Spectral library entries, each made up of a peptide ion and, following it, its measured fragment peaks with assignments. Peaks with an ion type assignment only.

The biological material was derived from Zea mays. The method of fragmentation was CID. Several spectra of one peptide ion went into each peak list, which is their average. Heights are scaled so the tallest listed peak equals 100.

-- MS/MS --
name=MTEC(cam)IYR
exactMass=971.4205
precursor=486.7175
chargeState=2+
      m/e Intensity assignment
=============================
  362.126         4        b3
  421.202         5      y6^2
  434.225         6    y3-NH3
  451.253         6        y3
  494.169         4        a4
  522.163         3        b4
  611.283        43        y4
  740.329       100        y5
  823.367         7    y6-H2O
  824.373         8    y6-NH3
  841.376        68        y6
Posterior probability: 95%